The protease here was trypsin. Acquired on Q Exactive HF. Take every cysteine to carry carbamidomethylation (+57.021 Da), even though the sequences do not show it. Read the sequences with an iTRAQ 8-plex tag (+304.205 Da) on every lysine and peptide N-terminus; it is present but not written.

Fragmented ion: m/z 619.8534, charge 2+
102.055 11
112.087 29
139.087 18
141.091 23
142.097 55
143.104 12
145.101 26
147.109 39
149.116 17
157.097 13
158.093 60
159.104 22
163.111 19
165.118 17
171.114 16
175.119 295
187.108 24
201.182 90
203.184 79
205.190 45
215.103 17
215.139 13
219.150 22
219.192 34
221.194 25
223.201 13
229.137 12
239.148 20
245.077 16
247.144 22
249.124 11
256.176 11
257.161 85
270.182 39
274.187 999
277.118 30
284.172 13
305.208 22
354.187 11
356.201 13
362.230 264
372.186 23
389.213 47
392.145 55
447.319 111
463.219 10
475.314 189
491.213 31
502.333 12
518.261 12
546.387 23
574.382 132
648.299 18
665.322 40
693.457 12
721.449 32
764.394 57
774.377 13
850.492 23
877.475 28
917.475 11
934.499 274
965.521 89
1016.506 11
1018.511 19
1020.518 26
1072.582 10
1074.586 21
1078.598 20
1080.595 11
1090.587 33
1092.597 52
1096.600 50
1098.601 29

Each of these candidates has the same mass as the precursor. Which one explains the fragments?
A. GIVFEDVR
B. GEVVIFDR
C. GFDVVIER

Choice A, GIVFEDVR.

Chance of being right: 99%
Labelled peaks: 102.055 = E immonium; 112.087 = R-NH3 immonium; 158.093 = y1-NH3; 175.119 = y1; 187.108 = internal DV-CO; 215.103 = internal DV; 219.150 = internal VF-CO; 245.077 = internal ED; 247.144 = internal VF; 249.124 = internal FE-CO; 256.176 = y2-H2O; 257.161 = y2-NH3; 274.187 = y2; 277.118 = internal FE; 362.230 = b1; 372.186 = y3-NH3; 389.213 = y3; 392.145 = internal FED; 447.319 = a2; 475.314 = b2; 491.213 = internal VFED; 518.261 = y4; 546.387 = a3; 574.382 = b3; 648.299 = y5-NH3; 665.322 = y5; 693.457 = a4; 721.449 = b4; 764.394 = y6; 850.492 = b5; 877.475 = y7; 965.521 = b6